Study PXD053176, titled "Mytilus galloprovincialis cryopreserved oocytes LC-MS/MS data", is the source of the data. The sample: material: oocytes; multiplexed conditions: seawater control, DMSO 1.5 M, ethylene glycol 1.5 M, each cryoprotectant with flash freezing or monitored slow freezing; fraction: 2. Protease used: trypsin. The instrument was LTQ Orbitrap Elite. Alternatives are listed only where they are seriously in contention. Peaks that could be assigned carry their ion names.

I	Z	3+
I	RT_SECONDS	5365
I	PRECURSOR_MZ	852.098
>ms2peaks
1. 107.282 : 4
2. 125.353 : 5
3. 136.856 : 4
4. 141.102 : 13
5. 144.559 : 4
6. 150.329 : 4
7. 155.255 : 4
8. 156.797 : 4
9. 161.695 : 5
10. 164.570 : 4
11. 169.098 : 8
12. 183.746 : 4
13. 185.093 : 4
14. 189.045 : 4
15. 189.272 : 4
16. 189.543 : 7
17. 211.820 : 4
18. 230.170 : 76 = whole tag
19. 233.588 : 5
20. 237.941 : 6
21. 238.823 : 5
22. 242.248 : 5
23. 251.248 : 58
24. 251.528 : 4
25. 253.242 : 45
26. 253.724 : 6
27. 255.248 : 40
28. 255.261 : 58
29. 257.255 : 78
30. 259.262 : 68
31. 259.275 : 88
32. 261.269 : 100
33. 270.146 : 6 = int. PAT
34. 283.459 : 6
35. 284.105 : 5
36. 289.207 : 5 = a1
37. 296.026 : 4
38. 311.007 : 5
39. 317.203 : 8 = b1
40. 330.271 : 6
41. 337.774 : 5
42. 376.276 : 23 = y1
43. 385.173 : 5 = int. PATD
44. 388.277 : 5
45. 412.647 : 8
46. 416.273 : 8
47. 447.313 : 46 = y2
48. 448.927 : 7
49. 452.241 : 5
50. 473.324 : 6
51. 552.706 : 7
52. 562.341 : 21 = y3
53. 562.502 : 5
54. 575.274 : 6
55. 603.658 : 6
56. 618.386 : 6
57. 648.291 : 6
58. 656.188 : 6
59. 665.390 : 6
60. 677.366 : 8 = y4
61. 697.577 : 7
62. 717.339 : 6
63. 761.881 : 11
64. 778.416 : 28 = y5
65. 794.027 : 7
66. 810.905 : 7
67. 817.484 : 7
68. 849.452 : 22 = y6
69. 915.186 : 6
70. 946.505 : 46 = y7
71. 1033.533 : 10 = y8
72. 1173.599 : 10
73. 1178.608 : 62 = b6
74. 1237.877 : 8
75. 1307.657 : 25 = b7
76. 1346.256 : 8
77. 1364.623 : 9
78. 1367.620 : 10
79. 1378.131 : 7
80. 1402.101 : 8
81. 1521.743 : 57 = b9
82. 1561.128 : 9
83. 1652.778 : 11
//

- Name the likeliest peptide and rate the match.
  1. (+229.16)-SK(+229.16)EMEDEVDSPATDDAK(+229.16), probability 0.99

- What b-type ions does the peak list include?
  b1, b6, b7 and b9.

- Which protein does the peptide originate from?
  Ig-like domain-containing protein (MGAL_10B063123, A0A8B6C7W9), residues 346 to 362.